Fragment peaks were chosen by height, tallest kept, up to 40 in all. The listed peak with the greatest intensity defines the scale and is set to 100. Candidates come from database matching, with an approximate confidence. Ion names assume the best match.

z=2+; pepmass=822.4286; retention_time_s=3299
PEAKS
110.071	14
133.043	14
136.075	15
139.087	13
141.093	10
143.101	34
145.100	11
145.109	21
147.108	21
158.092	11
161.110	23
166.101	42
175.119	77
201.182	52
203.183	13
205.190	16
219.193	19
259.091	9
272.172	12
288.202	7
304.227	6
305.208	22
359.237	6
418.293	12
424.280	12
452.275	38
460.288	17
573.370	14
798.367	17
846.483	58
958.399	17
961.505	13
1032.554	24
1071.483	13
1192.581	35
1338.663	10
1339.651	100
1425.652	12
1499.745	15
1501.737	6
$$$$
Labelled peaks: 175.119 [y1], 846.483 [y7], 452.275 [b1], 1192.581 [y10], 1032.554 [y9], 305.208 [tag ion], 798.367 [b4], 460.288 [y4], 958.399 [b5], 573.370 [y5], 133.043 [imm(C(cam))], 1071.483 [b6], 961.505 [y8], 424.280 [a1], 158.092 [y1-NH3], 1338.663 [b9-H2O], 288.202 [y2], 359.237 [y3]
Best match: (+304.21)-FC(+57.02)ADC(+57.02)IITALR
Estimated probability: 99%
Chemical formula: C64[13C]7H118N19[15N]O20S2
Theoretical neutral mass: 1642.8478 Da
Precursor mass error: -3.1 ppm
Backbone bonds with an ion: 10 of 10
Measured neutral mass: 1642.843 Da
Order not shown by the fragments: none

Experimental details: The proteins underwent trypsin digestion. Mass spectrometer: Q Exactive.